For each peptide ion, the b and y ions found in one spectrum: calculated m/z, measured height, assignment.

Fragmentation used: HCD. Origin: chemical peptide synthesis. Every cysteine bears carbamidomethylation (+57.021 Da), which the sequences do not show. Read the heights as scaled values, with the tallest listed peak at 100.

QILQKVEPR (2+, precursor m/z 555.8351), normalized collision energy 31
175.119 <10> = y1
242.150 <32> = b2
272.172 <100> = y2
314.692 <2> = y5 2+
355.234 <11> = b3
378.722 <4> = y6 2+
401.214 <19> = y3
435.264 <17> = y7 2+
483.293 <4> = b4
491.806 <8> = y8 2+
500.283 <34> = y4
628.378 <48> = y5
710.456 <2> = b6
756.436 <41> = y6
839.499 <9> = b7
869.520 <79> = y7
982.604 <2> = y8

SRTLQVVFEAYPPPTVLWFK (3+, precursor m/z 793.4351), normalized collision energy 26
294.181 <2> = y2
343.203 <2> = b6 2+
392.737 <6> = b7 2+
445.760 <2> = y7 2+
466.272 <9> = b8 2+
494.287 <14> = y8 2+
530.793 <26> = b9 2+
542.813 <89> = y9 2+
566.311 <17> = b10 2+
586.331 <3> = b5
593.345 <2> = y4
624.345 <5> = y10 2+
647.843 <3> = b11 2+
685.399 <10> = b6
784.468 <21> = b7
793.422 <41> = b14 2+
890.513 <8> = y7
931.536 <6> = b8
987.566 <23> = y8
1060.579 <10> = b9
1084.619 <100> = y9
1131.616 <37> = b10
1247.682 <9> = y10
1294.679 <34> = b11
1318.719 <1> = y11

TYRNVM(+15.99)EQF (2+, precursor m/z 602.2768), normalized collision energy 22
166.086 <16> = y1
265.118 <6> = b2
294.145 <16> = y2
391.187 <6> = b6 2+
421.219 <10> = b3
423.187 <7> = y3
455.708 <29> = b7 2+
519.737 <100> = b8 2+
535.262 <3> = b4
551.753 <1> = y8 2+
634.331 <28> = b5
781.366 <52> = b6
783.334 <3> = y6
910.409 <43> = b7
939.435 <10> = y7
1038.467 <25> = b8

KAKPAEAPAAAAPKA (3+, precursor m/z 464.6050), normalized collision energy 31
200.139 <5> = b2
218.150 <8> = y2
313.187 <10> = b6 2+
315.203 <58> = y3
328.234 <6> = b3
348.706 <100> = y8 2+
384.224 <7> = y9 2+
386.240 <15> = y4
397.232 <16> = b8 2+
425.287 <2> = b4
432.751 <16> = b9 2+
457.277 <20> = y5
468.269 <14> = b10 2+
496.324 <4> = b5
503.788 <10> = b11 2+
528.314 <44> = y6
532.790 <4> = y12 2+
539.306 <4> = b12 2+
596.838 <1> = y13 2+
599.351 <36> = y7
625.367 <9> = b6
632.356 <1> = y14 2+
696.404 <81> = y8
767.441 <9> = y9
864.494 <3> = b9
935.531 <1> = b10
1064.573 <1> = y12

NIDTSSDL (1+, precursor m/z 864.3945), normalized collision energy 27
132.102 <3> = y1
228.134 <100> = b2
247.129 <13> = y2
334.161 <19> = y3
343.161 <65> = b3
421.193 <18> = y4
444.209 <73> = b4
522.241 <23> = y5
531.241 <15> = b5
618.273 <9> = b6
637.268 <18> = y6
733.300 <21> = b7
750.352 <3> = y7

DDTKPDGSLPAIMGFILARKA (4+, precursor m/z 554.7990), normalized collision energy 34
218.150 <2> = y2
231.061 <9> = b2
279.690 <6> = y5 2+
332.109 <2> = b3
336.232 <4> = y6 2+
374.251 <5> = y3
408.672 <2> = b8 2+
409.766 <2> = y7 2+
429.925 <70> = y12 3+
438.277 <7> = y8 2+
445.288 <18> = y4
460.204 <2> = b4
503.797 <13> = y9 2+
558.372 <29> = y5
560.339 <20> = y10 2+
595.858 <19> = y11 2+
644.384 <100> = y12 2+
671.456 <11> = y6
672.284 <1> = b6
700.926 <2> = y13 2+
729.305 <3> = b7
816.337 <23> = b8
818.525 <5> = y7
875.546 <20> = y8
878.993 <5> = y17 2+
929.421 <7> = b9
1006.587 <13> = y9
1119.671 <4> = y10
1190.708 <2> = y11

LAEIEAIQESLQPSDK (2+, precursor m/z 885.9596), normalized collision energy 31
147.113 <3> = y1
185.128 <5> = b2
262.140 <5> = y2
314.171 <51> = b3
349.172 <5> = y3
427.255 <10> = b4
446.225 <100> = y4
556.298 <10> = b5
574.283 <7> = y5
627.335 <20> = b6
687.367 <5> = y6
740.419 <7> = b7
774.399 <16> = y7
868.477 <2> = b8
903.442 <17> = y8
997.520 <3> = b9
1031.500 <25> = y9
1084.552 <2> = b10
1144.584 <18> = y10
1197.636 <1> = b11
1215.622 <23> = y11
1344.664 <26> = y12
1457.748 <6> = y13

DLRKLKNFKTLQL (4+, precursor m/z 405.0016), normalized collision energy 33
132.102 <100> = y1
229.118 <5> = b2
257.161 <1> = b4 2+
260.160 <2> = y2
313.703 <6> = b5 2+
377.750 <24> = b6 2+
381.905 <9> = b9 3+
385.219 <8> = b3
415.587 <35> = b10 3+
434.772 <8> = b7 2+
453.282 <37> = b11 3+
495.968 <8> = b12 3+
496.300 <10> = y8 2+
501.324 <1> = y12 3+
508.306 <20> = b8 2+
513.314 <11> = b4
572.353 <31> = b9 2+
622.877 <20> = b10 2+
626.398 <8> = b5
679.419 <7> = b11 2+
754.493 <4> = b6
868.536 <2> = b7
1015.605 <2> = b8

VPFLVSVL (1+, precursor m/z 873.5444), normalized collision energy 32
197.128 <18> = b2
231.170 <3> = y2
344.197 <45> = b3
457.281 <100> = b4
556.349 <24> = b5
643.381 <13> = b6
742.450 <3> = b7

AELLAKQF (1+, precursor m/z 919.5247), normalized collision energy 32
201.087 <35> = b2
294.145 <18> = y2
314.171 <100> = b3
422.240 <36> = y3
427.255 <38> = b4
493.277 <17> = y4
498.292 <23> = b5
606.361 <4> = y5
626.387 <3> = b6
719.445 <4> = y6
754.446 <36> = b7

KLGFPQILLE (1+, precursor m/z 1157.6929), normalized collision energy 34
242.186 <3> = b2
261.145 <14> = y2
299.208 <3> = b3
374.229 <3> = y3
446.276 <42> = b4
487.313 <11> = y4
615.371 <3> = y5
671.388 <41> = b6
712.424 <100> = y6
784.472 <86> = b7
859.492 <7> = y7
897.556 <77> = b8
916.514 <3> = y8
1010.640 <55> = b9
1029.598 <1> = y9

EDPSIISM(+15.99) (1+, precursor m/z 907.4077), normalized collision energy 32
166.053 <45> = y1
245.077 <18> = b2
253.085 <100> = y2
342.130 <7> = b3
366.169 <43> = y3
429.162 <33> = b4
542.246 <69> = b5
655.330 <46> = b6
663.338 <37> = y6
742.362 <7> = b7

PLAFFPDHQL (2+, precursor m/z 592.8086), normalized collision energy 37
132.102 <3> = y1
211.144 <100> = b2
260.160 <11> = y2
282.181 <70> = b3
305.153 <2> = y5 2+
397.219 <50> = y3
429.250 <14> = b4
463.232 <3> = b8 2+
512.246 <8> = y4
576.318 <4> = b5
609.299 <78> = y5
756.367 <28> = y6
788.398 <2> = b7
903.436 <7> = y7
925.457 <1> = b8
974.473 <18> = y8
1087.557 <5> = y9

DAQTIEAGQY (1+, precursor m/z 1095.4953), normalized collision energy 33
187.071 <18> = b2
310.140 <6> = y2
315.130 <55> = b3
367.161 <6> = y3
416.178 <100> = b4
438.198 <2> = y4
529.262 <20> = b5
567.241 <6> = y5
658.304 <22> = b6
729.341 <12> = b7
786.363 <4> = b8